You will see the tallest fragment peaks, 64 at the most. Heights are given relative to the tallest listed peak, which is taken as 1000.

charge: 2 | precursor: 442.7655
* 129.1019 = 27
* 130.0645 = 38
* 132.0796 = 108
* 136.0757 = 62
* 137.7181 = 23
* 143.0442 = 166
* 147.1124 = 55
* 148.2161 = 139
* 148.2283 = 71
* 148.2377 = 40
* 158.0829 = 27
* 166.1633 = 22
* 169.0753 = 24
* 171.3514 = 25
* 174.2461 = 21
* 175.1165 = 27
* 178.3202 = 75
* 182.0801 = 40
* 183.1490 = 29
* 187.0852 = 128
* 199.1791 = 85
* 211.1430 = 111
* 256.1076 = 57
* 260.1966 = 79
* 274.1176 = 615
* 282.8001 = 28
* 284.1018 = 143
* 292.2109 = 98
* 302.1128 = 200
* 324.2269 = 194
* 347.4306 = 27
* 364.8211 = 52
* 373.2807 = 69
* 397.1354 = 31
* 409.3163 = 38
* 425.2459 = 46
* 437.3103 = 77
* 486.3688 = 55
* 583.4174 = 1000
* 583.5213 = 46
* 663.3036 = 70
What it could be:
1. DWPLLLK (95%)
Mods: none | Monoisotopic mass: 883.5167 Da | Explained intensity: 64% | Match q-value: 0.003 | Observed mass: 883.516 Da | Order not shown by the fragments: D1-W2
Fragment annotation: y1 +K = 147.11; y2 +L = 260.20; y3 +L = 373.28; y4 +L = 486.37; y5 +P = 583.42; y5 2+ = 292.21; b2 +DW = 302.11; y1-H2O = 129.10; b2-H2O = 284.10; a2 = 274.12; int(PL-CO) = 183.15; int(PL) = 211.14; int(PLL) = 324.23; int(PLLL) = 437.31

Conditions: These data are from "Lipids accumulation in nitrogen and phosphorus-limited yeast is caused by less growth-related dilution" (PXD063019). Species in the dataset: Yarrowia lipolytica and Rhodotorula toruloides. Recorded for this sample: strain: IFO0880; material: cells; method: label-free data-dependent acquisition, Orbitrap Fusion Lumos. The proteins underwent trypsin digestion. Frag. method: HCD.